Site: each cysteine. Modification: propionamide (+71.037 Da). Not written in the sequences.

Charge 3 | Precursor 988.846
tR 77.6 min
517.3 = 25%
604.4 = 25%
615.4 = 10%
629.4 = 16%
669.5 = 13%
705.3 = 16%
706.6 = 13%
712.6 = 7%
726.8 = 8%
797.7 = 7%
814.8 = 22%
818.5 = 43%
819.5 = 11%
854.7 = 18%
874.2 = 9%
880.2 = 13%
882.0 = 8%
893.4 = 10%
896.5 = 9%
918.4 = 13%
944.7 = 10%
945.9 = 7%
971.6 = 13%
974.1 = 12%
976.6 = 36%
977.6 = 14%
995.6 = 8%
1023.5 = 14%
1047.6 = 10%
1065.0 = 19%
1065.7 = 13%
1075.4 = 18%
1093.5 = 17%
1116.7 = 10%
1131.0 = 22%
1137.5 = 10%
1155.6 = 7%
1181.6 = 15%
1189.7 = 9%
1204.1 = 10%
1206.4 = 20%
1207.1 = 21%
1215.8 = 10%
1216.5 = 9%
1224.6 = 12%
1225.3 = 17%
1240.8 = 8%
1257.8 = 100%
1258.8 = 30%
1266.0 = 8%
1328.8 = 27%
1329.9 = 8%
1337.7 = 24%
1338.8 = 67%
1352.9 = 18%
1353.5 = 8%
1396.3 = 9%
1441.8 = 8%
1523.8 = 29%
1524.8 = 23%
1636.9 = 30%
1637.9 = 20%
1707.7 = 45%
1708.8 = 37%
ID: IFSSTDLESLLMGELAPLASAITSDINR (confident)
Modified residues: none; Elemental formula: C129H214N32O45S; Intensity explained: 70%; Observed mass: 2963.516 Da; Order not shown by the fragments: I1-F2, T5-E8, S9-L10, G13-E14, P17-L18, S20-A21, D25-I26, N27-R28
Labelled peaks: 1257.8 (y12), 1338.8 (b26++), 1707.7 (b16), 818.5 (y7), 1708.8 (b16 isotope), 976.6 (y9), 1258.8 (y12 isotope), 1636.9 (b15), 1523.8 (b14), 1328.8 (y13), 604.4 (y5), 517.3 (y4), 1337.7 (b12), 1524.8 (b14 isotope), 1131.0 (b22++), 814.8 (y16++), 1206.4 (y23-H2O++), 1637.9 (b15 isotope), 854.7 (b16++), 1352.9 (y26++), 1093.5 (b10), 629.4 (y12++), 705.3 (y6), 977.6 (y9 isotope), 880.2 (y17++), 1224.6 (b24++), 819.5 (y7 isotope), 893.4 (b8), 1047.6 (y10), 1240.8 (y12-NH3), 1266.0 (y24++), 1441.8 (y14), 712.6 (y14-H2O++)

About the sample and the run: The peptides result from digestion with trypsin. Spectra were acquired by CID fragmentation; the instrument was LTQ Orbitrap Velos. Fragment m/z values are accurate only to about 0.5.